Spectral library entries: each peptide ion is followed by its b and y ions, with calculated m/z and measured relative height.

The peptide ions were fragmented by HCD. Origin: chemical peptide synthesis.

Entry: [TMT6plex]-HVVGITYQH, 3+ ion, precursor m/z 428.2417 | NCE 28
156.077 / 79 (y1)
184.118 / 5 (b1²⁺)
233.652 / 9 (b2²⁺)
274.627 / 3 (y4²⁺)
283.187 / 3 (b3²⁺)
284.135 / 8 (y2)
311.697 / 12 (b4²⁺)
331.169 / 1 (y5²⁺)
367.229 / 100 (b1)
368.239 / 13 (b5²⁺)
418.763 / 5 (b6²⁺)
447.199 / 11 (y3)
466.298 / 84 (b2)
548.246 / 31 (y4)
565.366 / 41 (b3)
622.387 / 39 (b4)
661.330 / 5 (y5)
718.352 / 40 (y6)
735.471 / 7 (b5)
817.420 / 5 (y7)
836.519 / 5 (b6)
999.582 / 1 (b7)

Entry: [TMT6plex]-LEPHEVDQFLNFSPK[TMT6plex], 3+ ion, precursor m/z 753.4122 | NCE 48
237.168 / 2 (y2²⁺)
343.254 / 31 (b1)
353.708 / 64 (b4²⁺)
376.276 / 31 (y1)
418.229 / 54 (b5²⁺)
467.763 / 8 (b6²⁺)
472.297 / 100 (b2)
473.328 / 59 (y2)
525.277 / 22 (b7²⁺)
560.361 / 12 (y3)
569.350 / 51 (b3)
589.306 / 4 (b8²⁺)
706.409 / 13 (b4)
707.429 / 11 (y4)
821.472 / 2 (y5)
835.451 / 5 (b5)
934.556 / 1 (y6)
1049.547 / 3 (b7)

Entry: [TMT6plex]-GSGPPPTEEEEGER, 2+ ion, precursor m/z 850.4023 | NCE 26
175.119 / 77 (y1)
287.192 / 16 (b1)
361.183 / 91 (y3)
374.224 / 29 (b2)
431.245 / 100 (b3)
490.226 / 56 (y4)
619.268 / 61 (y5)
635.283 / 22 (y11²⁺)
748.311 / 32 (y6)
952.494 / 68 (b8)
1081.536 / 30 (b9)
1210.579 / 76 (b10)
1269.559 / 86 (y11)
1326.581 / 31 (y12)
1339.621 / 81 (b11)
1525.686 / 33 (b13)

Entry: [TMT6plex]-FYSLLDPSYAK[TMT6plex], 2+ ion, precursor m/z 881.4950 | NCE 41
376.276 / 42 (y1)
377.239 / 68 (b1)
447.313 / 32 (y2)
540.302 / 44 (b2)
610.376 / 17 (y3)
627.334 / 70 (b3)
697.408 / 11 (y4)
740.418 / 33 (b4)
794.461 / 100 (y5)
853.502 / 13 (b5)
909.488 / 8 (y6)
968.529 / 46 (b6)
1022.572 / 3 (y7)
1135.656 / 1 (y8)
1152.614 / 1 (b8)
1222.688 / 1 (y9)

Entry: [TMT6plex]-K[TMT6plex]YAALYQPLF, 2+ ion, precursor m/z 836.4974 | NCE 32
279.170 / 5 (y2)
376.223 / 19 (y3)
503.328 / 20 (b5²⁺)
504.282 / 1 (y4)
584.860 / 30 (b6²⁺)
587.428 / 4 (b1)
648.889 / 100 (b7²⁺)
697.416 / 3 (b8²⁺)
750.491 / 2 (b2)
753.958 / 9 (b9²⁺)
821.529 / 4 (b3)
892.566 / 9 (b4)
1005.650 / 14 (b5)
1168.713 / 16 (b6)
1296.772 / 29 (b7)

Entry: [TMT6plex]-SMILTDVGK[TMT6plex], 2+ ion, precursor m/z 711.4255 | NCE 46
317.202 / 87 (b1)
376.276 / 15 (y1)
433.297 / 30 (y2)
448.243 / 100 (b2)
532.366 / 26 (y3)
561.327 / 50 (b3)
647.393 / 10 (y4)
674.411 / 18 (b4)
748.440 / 9 (y5)
775.459 / 4 (b5)
861.524 / 6 (y6)
890.485 / 22 (b6)
974.608 / 1 (y7)

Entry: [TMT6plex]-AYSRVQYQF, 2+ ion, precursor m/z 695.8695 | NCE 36
166.086 / 31 (y1)
294.145 / 22 (y2)
301.207 / 61 (b1)
354.206 / 56 (b4²⁺)
403.740 / 8 (b5²⁺)
464.271 / 56 (b2)
467.769 / 50 (b6²⁺)
549.301 / 53 (b7²⁺)
551.303 / 42 (b3)
613.330 / 86 (b8²⁺)
707.404 / 17 (b4)
806.472 / 28 (b5)
840.436 / 17 (y6)
927.468 / 36 (y7)
934.531 / 31 (b6)
1090.532 / 100 (y8)
1097.594 / 11 (b7)

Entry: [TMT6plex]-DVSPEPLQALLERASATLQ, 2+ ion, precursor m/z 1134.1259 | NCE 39
147.076 / 7 (y1)
260.160 / 4 (y2)
345.197 / 100 (b1)
444.266 / 37 (b2)
531.298 / 37 (b3)
628.350 / 2 (b4)
746.416 / 8 (y7)
757.393 / 22 (b5)
839.472 / 1 (b13²⁺)
854.446 / 2 (b6)
875.458 / 2 (y8)
967.530 / 4 (b7)
988.542 / 3 (y9)
1004.549 / 2 (b17²⁺)
1061.091 / 1 (b18²⁺)
1095.588 / 3 (b8)
1101.626 / 3 (y10)
1166.625 / 2 (b9)
1172.663 / 4 (y11)
1279.710 / 2 (b10)
1300.722 / 2 (y12)
1413.806 / 1 (y13)
1510.859 / 12 (y14)
1736.954 / 6 (y16)
1823.986 / 3 (y17)
1923.055 / 2 (y18)